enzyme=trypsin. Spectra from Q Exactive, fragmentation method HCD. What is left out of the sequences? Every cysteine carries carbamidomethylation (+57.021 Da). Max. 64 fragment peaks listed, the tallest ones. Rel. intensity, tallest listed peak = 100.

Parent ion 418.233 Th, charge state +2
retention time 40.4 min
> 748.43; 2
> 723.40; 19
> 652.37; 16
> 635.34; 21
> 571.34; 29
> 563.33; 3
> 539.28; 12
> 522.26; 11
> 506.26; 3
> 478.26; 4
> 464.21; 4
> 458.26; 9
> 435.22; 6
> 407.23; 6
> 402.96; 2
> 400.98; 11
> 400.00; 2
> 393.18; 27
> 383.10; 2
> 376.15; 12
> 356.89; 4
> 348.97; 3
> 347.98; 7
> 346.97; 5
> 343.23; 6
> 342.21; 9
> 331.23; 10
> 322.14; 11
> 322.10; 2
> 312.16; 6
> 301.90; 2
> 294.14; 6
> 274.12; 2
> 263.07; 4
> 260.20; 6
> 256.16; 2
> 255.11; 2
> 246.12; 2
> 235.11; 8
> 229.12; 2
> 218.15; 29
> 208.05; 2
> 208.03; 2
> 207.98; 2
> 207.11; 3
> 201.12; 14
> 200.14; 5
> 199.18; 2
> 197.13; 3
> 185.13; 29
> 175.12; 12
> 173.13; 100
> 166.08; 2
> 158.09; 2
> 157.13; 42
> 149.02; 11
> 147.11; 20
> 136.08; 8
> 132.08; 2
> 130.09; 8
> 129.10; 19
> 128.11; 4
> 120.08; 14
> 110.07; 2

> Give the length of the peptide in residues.
Length: 7 residues.

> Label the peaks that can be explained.
173.13  a2
571.34  y5-64
635.34  y5
147.11  y1
129.10  y1-18
201.12  b2
376.15  LDM[+15.9949] internal
522.26  y4
458.26  y4-64
130.09  y1-17
343.23  y3-64
407.23  y3
260.20  y2
748.43  y6

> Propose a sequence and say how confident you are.
SLLDM[+15.9949]LK
Confidence: confident, 99%

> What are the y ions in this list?
y1, y2, y3, y4, y5 and y6.

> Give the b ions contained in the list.
b2.

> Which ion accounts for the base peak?
m/z 173.13 is due to a2, that is, the first 2 residues (SL), charge 1+, minus CO.

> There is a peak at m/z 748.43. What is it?
The ion at m/z 748.43 is y6, corresponding to the last 6 residues (LLDMLK), charge 1+.